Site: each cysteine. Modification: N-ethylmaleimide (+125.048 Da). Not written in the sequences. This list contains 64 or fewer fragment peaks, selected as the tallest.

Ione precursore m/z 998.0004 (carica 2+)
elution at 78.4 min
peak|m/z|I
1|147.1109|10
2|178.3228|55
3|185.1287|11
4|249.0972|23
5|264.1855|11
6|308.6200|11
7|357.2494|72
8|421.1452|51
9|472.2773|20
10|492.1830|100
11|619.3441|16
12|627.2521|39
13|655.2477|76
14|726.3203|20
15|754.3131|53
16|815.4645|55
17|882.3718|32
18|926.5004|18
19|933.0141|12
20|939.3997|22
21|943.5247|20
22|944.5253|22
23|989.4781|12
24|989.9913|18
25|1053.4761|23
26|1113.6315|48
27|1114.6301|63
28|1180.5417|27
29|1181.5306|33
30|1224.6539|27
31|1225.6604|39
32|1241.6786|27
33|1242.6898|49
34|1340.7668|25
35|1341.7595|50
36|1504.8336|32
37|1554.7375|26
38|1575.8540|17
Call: [Glu->pyro-Glu]-EHGDAYVQGIQPVFDPLK (prob. 65%)
Fragment matches: 147.1109 -> y1 +K, 357.2494 -> y3 +PL, 472.2773 -> y4 +D, 619.3441 -> y5 +F, 815.4645 -> y7 +PV, 943.5247 -> y8 +Q, 1113.6315 -> y10 +GI, 1241.6786 -> y11 +Q, 1340.7668 -> y12 +V, 249.0972 -> b2 +[Glu->pyro-Glu]-EH, 421.1452 -> b4 +GD, 492.1830 -> b5 +A, 655.2477 -> b6 +Y, 754.3131 -> b7 +V, 882.3718 -> b8 +Q, 939.3997 -> b9 +G, 1180.5417 -> b11 +IQ, 926.5004 -> y8-NH3, 1224.6539 -> y11-NH3, 627.2521 -> a6, 726.3203 -> a7, 989.4781 -> p-NH3++, 944.5253 -> y8 M+1, 1114.6301 -> y10 M+1, 1225.6604 -> y11-NH3 M+1

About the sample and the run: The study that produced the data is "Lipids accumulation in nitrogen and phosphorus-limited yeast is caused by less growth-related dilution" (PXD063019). The study covers Yarrowia lipolytica and Rhodotorula toruloides. Sample details: strain: IFO0880; material: cells; method: label-free data-dependent acquisition, Orbitrap Fusion Lumos. The protein sample was treated with trypsin for digestion. Method used for fragmentation: HCD.